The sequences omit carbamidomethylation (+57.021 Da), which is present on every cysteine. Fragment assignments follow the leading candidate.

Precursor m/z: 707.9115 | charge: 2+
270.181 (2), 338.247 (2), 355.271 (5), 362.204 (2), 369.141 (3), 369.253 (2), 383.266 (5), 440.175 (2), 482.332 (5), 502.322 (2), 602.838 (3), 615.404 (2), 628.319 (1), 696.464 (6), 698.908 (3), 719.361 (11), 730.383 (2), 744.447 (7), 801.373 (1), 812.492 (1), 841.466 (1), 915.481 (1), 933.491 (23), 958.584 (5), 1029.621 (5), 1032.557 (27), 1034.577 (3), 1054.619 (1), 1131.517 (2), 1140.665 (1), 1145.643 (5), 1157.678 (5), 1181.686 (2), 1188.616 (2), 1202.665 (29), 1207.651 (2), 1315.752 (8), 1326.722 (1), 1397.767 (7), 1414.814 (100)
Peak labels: 362.20 y3 | 719.36 y6 | 933.49 y7 | 1032.56 y8 | 1145.64 y9 | 1202.67 y10 | 1315.75 y11 | 270.18 b3 | 383.27 b4 | 482.33 b5 | 696.46 b6 | 1181.69 b10 | 915.48 y7-H2O | 355.27 a4 | 698.91 p-H2O++ | 1414.81 p
Ranking:
1. VIGIVK[hydroxyisobutyryl]DEIQSK (prob. 0.90)
Modifications: hydroxyisobutyrylation on K6 | Precursor mass error: +0.4 ppm | Intensity explained: 78% | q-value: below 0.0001 | Protein match: Immunity-related GTPase family M protein 3 (Igtp, Q9DCE9) | Protein positions: 69-80 | Species: Mus musculus

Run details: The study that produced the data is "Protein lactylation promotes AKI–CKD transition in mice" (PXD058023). Organism(s): Mus musculus. Sample conditions: material: kidney. Proteins were proteolysed with trypsin. Tandem mass spectra were obtained on timsTOF Pro. Peaks come from MaxQuant's processed lists, in which most multiply charged fragments are given as 1+.